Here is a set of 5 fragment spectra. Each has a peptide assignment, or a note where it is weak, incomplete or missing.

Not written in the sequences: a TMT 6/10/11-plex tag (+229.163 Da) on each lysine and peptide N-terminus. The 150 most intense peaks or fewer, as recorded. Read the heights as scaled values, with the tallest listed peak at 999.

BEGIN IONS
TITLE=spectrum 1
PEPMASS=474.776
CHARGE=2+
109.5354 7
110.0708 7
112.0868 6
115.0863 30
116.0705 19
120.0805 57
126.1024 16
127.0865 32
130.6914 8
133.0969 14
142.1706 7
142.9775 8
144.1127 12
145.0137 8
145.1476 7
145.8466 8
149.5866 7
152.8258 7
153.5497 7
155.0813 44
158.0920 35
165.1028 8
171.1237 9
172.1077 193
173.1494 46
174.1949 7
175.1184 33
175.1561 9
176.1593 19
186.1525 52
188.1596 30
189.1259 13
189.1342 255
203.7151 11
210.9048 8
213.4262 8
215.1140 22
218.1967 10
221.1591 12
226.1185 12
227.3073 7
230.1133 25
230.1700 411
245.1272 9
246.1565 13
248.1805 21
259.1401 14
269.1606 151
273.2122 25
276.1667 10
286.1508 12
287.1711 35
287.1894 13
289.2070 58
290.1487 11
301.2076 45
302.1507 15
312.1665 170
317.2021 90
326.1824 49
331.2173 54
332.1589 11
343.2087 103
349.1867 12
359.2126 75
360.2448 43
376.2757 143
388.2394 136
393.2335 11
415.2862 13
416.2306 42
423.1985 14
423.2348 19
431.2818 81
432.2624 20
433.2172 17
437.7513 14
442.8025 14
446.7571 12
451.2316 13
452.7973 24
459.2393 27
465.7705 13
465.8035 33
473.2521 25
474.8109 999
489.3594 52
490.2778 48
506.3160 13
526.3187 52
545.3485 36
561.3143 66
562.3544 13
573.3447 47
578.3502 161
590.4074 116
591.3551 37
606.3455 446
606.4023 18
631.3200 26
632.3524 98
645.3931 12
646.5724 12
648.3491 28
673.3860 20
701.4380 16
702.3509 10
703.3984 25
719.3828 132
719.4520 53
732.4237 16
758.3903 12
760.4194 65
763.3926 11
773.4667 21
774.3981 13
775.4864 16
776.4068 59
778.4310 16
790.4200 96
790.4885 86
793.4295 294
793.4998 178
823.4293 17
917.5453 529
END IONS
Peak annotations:
y1: 175.12
y2: 246.16
y3: 343.21
y5: 561.31
y6: 632.35
b1: 317.20
b2: 388.24
b4: 606.35
b5: 703.40
y1-NH3: 158.09
y3-NH3: 326.18
a1: 289.21
a2: 360.24
a4: 578.35
prec-H2O^2: 465.77
internal-AFA: 290.15
Imm-R-NH3: 112.09
Imm-F: 120.08
cleaved tag: 230.17
Best hit: SAFAPAR (prob. 0.40)

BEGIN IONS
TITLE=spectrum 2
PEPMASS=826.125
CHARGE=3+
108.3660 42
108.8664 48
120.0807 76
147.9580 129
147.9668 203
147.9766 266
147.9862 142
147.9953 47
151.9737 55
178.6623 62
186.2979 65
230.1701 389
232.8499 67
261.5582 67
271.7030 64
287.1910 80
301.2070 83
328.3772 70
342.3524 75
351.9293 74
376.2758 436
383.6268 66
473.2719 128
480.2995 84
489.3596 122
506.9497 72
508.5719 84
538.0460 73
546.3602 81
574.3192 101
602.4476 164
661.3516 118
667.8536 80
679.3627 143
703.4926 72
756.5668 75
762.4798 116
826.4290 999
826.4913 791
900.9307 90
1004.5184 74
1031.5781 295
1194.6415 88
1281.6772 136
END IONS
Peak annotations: -
Best hit: none found

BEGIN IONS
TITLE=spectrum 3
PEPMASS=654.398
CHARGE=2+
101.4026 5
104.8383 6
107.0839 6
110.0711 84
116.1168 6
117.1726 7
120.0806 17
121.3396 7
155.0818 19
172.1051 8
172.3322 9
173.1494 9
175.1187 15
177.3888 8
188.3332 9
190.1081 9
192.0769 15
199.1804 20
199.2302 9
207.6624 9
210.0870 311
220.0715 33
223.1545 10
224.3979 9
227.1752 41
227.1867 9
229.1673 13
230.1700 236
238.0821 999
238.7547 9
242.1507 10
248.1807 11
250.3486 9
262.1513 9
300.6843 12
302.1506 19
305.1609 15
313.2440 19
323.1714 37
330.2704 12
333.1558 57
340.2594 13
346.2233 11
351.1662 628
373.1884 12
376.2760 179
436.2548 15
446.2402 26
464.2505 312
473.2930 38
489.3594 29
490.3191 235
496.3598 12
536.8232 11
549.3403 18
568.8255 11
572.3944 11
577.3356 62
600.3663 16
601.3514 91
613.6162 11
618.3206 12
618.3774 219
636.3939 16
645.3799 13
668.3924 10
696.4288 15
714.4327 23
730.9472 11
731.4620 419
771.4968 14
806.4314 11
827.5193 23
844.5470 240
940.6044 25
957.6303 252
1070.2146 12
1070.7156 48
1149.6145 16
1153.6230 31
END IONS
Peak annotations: -
Best hit: unknown

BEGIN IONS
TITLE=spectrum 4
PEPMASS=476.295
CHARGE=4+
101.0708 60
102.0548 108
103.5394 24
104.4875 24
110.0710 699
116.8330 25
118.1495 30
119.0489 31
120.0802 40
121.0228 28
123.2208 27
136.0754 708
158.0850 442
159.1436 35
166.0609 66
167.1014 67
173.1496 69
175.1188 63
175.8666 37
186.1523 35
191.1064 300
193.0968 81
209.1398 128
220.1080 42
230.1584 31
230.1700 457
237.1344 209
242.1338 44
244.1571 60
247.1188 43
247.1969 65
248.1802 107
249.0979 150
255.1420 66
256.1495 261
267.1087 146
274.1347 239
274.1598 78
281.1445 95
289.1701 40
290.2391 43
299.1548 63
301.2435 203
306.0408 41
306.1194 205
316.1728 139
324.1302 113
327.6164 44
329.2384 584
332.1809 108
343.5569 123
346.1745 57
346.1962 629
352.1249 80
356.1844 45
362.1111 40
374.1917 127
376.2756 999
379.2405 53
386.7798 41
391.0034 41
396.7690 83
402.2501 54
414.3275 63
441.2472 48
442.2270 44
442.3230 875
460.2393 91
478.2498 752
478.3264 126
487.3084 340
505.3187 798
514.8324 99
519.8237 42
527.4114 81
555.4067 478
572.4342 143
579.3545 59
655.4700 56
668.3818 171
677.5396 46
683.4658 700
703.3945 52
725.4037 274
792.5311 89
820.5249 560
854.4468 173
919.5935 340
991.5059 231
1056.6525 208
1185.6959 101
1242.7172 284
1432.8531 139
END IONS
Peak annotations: -
Best hit: no reliable match

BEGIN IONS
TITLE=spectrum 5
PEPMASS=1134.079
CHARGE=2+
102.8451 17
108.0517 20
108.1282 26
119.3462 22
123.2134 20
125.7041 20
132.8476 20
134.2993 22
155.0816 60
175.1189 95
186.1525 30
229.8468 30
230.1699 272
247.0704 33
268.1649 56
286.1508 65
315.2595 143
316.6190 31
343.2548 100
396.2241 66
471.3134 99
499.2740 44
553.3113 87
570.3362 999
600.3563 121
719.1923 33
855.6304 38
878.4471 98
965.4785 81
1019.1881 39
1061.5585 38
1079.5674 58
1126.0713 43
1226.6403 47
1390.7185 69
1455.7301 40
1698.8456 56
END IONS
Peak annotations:
y1: 175.12
y5: 570.34
b1: 343.25
b2: 471.31
b3: 600.36
b5: 878.45
b6: 965.48
y2-NH3: 286.15
y5-NH3: 553.31
a1: 315.26
internal-PG: 155.08
internal-PGL: 268.16
internal-PGLQ: 396.22
cleaved tag: 230.17
Best hit: LQEYDSIFTGAQDPGLQR (prob. 0.90)
Molecular formula: C97[13C]4H156N25[15N]O33; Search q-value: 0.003; Residues whose order the peaks leave open: Y4-D5, I7-D13, P14-Q17

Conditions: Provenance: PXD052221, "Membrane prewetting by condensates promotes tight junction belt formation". Derived from Canis lupus familiaris. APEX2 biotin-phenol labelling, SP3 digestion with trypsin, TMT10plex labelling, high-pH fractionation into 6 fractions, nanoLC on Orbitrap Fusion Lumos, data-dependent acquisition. Digestion protease: trypsin. Instrument of acquisition: Orbitrap Fusion Lumos.